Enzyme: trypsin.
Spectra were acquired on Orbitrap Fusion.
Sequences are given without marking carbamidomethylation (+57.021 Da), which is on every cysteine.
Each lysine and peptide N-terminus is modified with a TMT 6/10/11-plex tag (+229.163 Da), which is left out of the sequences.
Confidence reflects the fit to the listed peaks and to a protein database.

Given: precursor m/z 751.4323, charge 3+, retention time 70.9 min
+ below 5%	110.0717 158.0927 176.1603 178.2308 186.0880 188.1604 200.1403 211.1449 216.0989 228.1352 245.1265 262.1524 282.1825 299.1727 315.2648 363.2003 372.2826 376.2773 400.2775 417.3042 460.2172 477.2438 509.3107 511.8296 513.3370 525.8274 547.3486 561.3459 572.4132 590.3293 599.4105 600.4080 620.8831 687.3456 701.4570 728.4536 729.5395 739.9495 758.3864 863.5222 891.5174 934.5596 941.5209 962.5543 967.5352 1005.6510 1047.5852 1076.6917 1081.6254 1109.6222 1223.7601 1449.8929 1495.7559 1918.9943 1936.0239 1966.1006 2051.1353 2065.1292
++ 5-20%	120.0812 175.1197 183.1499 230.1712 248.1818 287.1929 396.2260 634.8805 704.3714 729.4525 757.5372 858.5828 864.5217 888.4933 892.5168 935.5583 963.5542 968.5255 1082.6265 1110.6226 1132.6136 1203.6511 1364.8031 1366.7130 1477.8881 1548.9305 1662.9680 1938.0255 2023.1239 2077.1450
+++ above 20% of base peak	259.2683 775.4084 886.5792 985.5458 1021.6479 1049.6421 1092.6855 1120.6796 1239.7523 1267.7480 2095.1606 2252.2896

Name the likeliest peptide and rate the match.
GLKEYAFPIANINTSR
ID confidence: 0.99
Next best: none

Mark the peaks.
Imm-F at 120.0812, y1-NH3 at 158.0927, y1 at 175.1197, internal PI-CO at 183.1499, internal AN at 186.0880, internal NI-CO at 200.1403, internal PI at 211.1449, internal NT at 216.0989, internal NI at 228.1352, intact tag at 230.1712, y2-NH3 at 245.1265, y2 at 262.1524, internal PIA at 282.1825, b1 at 287.1929, internal IAN at 299.1727, y3 at 363.2003, a2 at 372.2826, internal PIAN at 396.2260, b2 at 400.2775, y4-NH3 at 460.2172, y4 at 477.2438, internal PIANI at 509.3107, y5 at 590.3293, y6-NH3 at 687.3456, y6 at 704.3714, a3 at 729.5395, b3 at 757.5372, y7-NH3 at 758.3864, y7 at 775.4084, a4 at 858.5828, b4 at 886.5792, y8 at 888.4933, y9-H2O at 967.5352, y9-NH3 at 968.5255, y9 at 985.5458, a5 at 1021.6479, b5 at 1049.6421, a6 at 1092.6855, b6 at 1120.6796, y10 at 1132.6136, y11 at 1203.6511, a7 at 1239.7523, b7 at 1267.7480, b8 at 1364.8031, y12 at 1366.7130, a9 at 1449.8929, b9 at 1477.8881, y13 at 1495.7559, b10 at 1548.9305, b11 at 1662.9680, y15 at 1966.1006, p at 2252.2896

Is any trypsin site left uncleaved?
Number missed: 1, directly after K3.

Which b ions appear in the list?
b1, b2, b3, b4, b5, b6, b7, b8, b9, b10 and b11.